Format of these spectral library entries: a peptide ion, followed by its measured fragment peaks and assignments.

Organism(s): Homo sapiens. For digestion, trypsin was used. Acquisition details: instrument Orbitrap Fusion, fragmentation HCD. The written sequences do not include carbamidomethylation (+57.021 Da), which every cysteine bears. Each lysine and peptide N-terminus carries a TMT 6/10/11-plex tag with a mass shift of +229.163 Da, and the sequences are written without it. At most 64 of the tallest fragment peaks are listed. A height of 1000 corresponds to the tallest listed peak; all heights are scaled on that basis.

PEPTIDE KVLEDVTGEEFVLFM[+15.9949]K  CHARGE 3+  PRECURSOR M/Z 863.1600
'1559.860' '57'
'1558.882' '78' (b10)
'1429.818' '57' (b9)
'1243.769' '44' (b7)
'1142.713' '107' (b6)
'1094.634' '41'
'1043.648' '186' (b5)
'1029.600' '37' (y6)
'966.595' '45'
'965.633' '67'
'889.520' '49'
'853.471' '179' (b11++)
'846.525' '56'
'839.471' '79'
'835.470' '81'
'819.540' '44'
'818.549' '127'
'783.462' '121' (y4)
'779.939' '605' (b10++)
'779.438' '42'
'770.934' '47' (b10-H2O++)
'766.441' '101' (y4-NH3)
'765.951' '94'
'749.423' '106'
'731.377' '75'
'719.464' '350' (y4-CH4SO)
'715.418' '427' (b9++)
'701.421' '144'
'692.926' '65'
'686.494' '52' (b2)
'670.379' '152' (y3)
'650.897' '225' (b8++)
'641.889' '44' (b8-H2O++)
'622.390' '219' (b7++)
'613.379' '68' (b7-H2O++)
'606.381' '382' (y3-CH4SO)
'600.381' '72'
'587.429' '70' (b1)
'571.861' '237' (b6++)
'531.260' '39'
'523.322' '199'
'522.328' '1000' (b5++)
'521.828' '66'
'486.340' '49'
'464.815' '105' (b4++)
'459.312' '266' (y2-CH4SO)
'400.294' '68' (b3++)
'388.169' '79'
'386.296' '45'
'376.275' '332' (y1)
'343.752' '60' (b2++)
'335.693' '45' (y3++)
'329.754' '56'
'301.244' '47'
'294.217' '51' (b1++)
'230.170' '374' (tag ion)
'226.263' '145'
'219.150' '41'
'214.089' '44'
'187.071' '37' (internal GE)
'185.092' '45'
'159.077' '38' (internal TG)
'157.097' '46'
'120.081' '299' (immonium F)
Confidence: 0.99

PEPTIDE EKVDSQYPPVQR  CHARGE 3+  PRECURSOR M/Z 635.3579
'1589.805' '92'
'1145.653' '74' (b6)
'1115.612' '79'
'1114.606' '71'
'1089.533' '74' (y9)
'1022.450' '253'
'974.505' '343' (y8)
'909.368' '450'
'873.973' '333'
'873.482' '91'
'852.340' '62'
'786.456' '287'
'773.434' '117' (y11++)
'759.412' '123' (y6)
'746.387' '723'
'728.377' '219'
'718.394' '136'
'703.376' '78'
'702.364' '193'
'689.398' '59'
'666.276' '61'
'654.862' '311' (b7++)
'645.339' '987'
'640.866' '164'
'604.357' '336'
'596.350' '420' (y5)
'579.325' '140' (y5-NH3)
'573.332' '514' (b6++)
'559.334' '256'
'551.254' '229'
'536.318' '68'
'530.311' '112'
'517.814' '96'
'509.301' '107' (b5++)
'499.298' '165' (y4)
'487.307' '132'
'473.289' '93'
'465.786' '496' (b4++)
'459.315' '79'
'442.227' '160'
'428.229' '188'
'422.241' '67' (internal PPVQ)
'419.224' '68'
'404.188' '122'
'402.254' '88'
'388.239' '130'
'386.176' '60'
'376.279' '208'
'359.209' '83' (b1)
'358.739' '69' (b2++)
'331.215' '64' (a1)
'315.139' '60'
'301.207' '161'
'289.161' '1000'
'273.211' '73'
'272.135' '194'
'248.180' '103'
'239.113' '142'
'230.170' '723' (tag ion)
'223.155' '84'
'211.118' '65'
'175.118' '593' (y1)
'158.092' '96' (y1-NH3)
'136.075' '247' (immonium Y)
Confidence: 0.99

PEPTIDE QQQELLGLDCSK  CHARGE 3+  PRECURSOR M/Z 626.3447
'1692.570' '32'
'1254.693' '30' (b9)
'1093.631' '30'
'1026.576' '213' (b7)
'1021.563' '66' (y7)
'969.559' '112' (b6)
'908.470' '272' (y6)
'878.451' '48'
'869.465' '30'
'856.472' '477' (b5)
'851.446' '70' (y5)
'828.484' '73'
'771.439' '71'
'743.388' '1000' (b4)
'742.398' '38'
'738.364' '469' (y4)
'720.357' '36' (y4-H2O)
'715.397' '186' (a4)
'658.363' '99'
'634.359' '32'
'630.363' '54'
'623.336' '392' (y3)
'614.343' '264' (b3)
'586.350' '53' (a3)
'529.320' '32'
'515.299' '39'
'505.311' '60'
'486.286' '213' (b2)
'463.307' '437' (y2)
'376.276' '479' (y1)
'372.643' '30'
'372.197' '223'
'358.228' '193' (b1)
'342.126' '30'
'312.173' '37' (y3++)
'307.675' '130'
'299.163' '37'
'286.140' '50' (internal GLD)
'276.066' '36' (internal DC)
'258.108' '36' (internal QE)
'252.161' '114'
'248.182' '79'
'246.157' '89'
'243.649' '62'
'241.082' '53'
'230.170' '470' (tag ion)
'229.119' '35' (internal LD)
'227.103' '47'
'226.289' '65'
'226.258' '149'
'223.156' '25'
'220.075' '28'
'212.624' '32'
'175.119' '66'
'171.112' '66' (internal LG)
'143.118' '130' (internal LG-CO)
'136.076' '100'
'133.061' '80'
'133.043' '87' (immonium C(cam))
'120.081' '55'
Confidence: 0.99

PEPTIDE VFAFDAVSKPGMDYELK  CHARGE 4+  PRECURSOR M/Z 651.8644
'1181.607' '248' (y8)
'1084.560' '55' (y7)
'979.535' '67' (b7)
'927.640' '54'
'912.483' '74' (b13++)
'896.496' '57' (y5)
'880.476' '356' (b6)
'845.426' '80'
'813.450' '227' (y10++)
'809.438' '889' (b5)
'781.469' '168' (y4)
'769.930' '70' (y9++)
'758.408' '57'
'746.407' '64'
'730.404' '60'
'712.419' '153' (b9++)
'703.410' '90' (b9-H2O++)
'700.402' '72'
'698.916' '74'
'698.427' '123'
'694.409' '184' (b4)
'693.247' '49'
'635.278' '118'
'634.285' '47'
'619.383' '79'
'618.404' '304' (y3)
'600.384' '63' (y3-H2O)
'591.301' '48' (y8++)
'547.343' '632' (b3)
'544.359' '57'
'526.348' '64'
'519.344' '70' (a3)
'505.313' '63'
'489.359' '546' (y2)
'476.307' '255' (b2)
'473.327' '53'
'464.323' '205'
'445.297' '229' (internal SK)
'427.286' '218' (internal SK-H2O)
'423.235' '406'
'401.149' '154' (internal PGMD)
'399.289' '67'
'386.256' '93'
'376.275' '815' (y1)
'349.148' '70'
'329.238' '197' (b1)
'313.242' '48'
'301.242' '101' (a1)
'263.102' '194' (internal FD)
'259.138' '68'
'251.101' '51'
'248.179' '97'
'235.106' '77' (internal FD-CO)
'230.170' '1000' (tag ion)
'230.076' '76'
'229.166' '52'
'226.276' '286'
'175.118' '261'
'159.076' '63'
'158.092' '58'
'155.081' '163' (internal PG)
'143.117' '51'
'136.075' '368' (immonium Y)
'120.081' '756' (immonium F)
Confidence: 0.99

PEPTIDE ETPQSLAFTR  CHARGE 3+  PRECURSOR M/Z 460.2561
'822.446' '38' (y7)
'805.418' '124' (y7-NH3)
'787.424' '39'
'772.402' '161' (b5)
'755.379' '115' (b5-NH3)
'754.394' '172' (b5-H2O)
'744.406' '71' (a5)
'727.379' '45'
'694.385' '554' (y6)
'685.368' '268' (b4)
'676.375' '49' (y6-H2O)
'657.376' '111' (a4)
'607.357' '205' (y5)
'574.337' '266'
'560.359' '51'
'513.285' '61'
'494.271' '1000' (y4)
'443.240' '36'
'442.249' '190' (b2-H2O)
'432.265' '375' (a2)
'423.234' '455' (y3)
'416.230' '271'
'411.730' '77' (y7++)
'406.210' '104' (y3-NH3)
'397.733' '64'
'377.698' '86'
'376.274' '62'
'361.210' '62'
'359.212' '765' (b1)
'345.225' '138'
'331.217' '162' (a1)
'312.698' '59'
'295.138' '56'
'287.671' '40'
'279.160' '38'
'278.114' '51'
'277.165' '36'
'276.166' '184' (y2)
'272.159' '96' (internal SLA)
'268.130' '38'
'265.162' '85'
'259.139' '303' (y2-NH3)
'256.156' '55'
'249.122' '78' (internal FT)
'232.139' '49'
'230.170' '340' (tag ion)
'226.270' '131'
'226.118' '154' (internal PQ)
'221.128' '49' (internal FT-CO)
'219.112' '88' (internal AF)
'216.636' '38'
'207.630' '71'
'201.122' '135' (internal SL)
'198.123' '43' (internal PQ-CO)
'191.117' '103' (internal AF-CO)
'185.127' '47' (internal LA)
'175.118' '598' (y1)
'173.146' '36'
'173.128' '152' (internal SL-CO)
'158.092' '207' (y1-NH3)
'157.133' '47' (internal LA-CO)
'144.076' '72'
'136.075' '45'
'120.081' '309' (immonium F)
Confidence: 0.99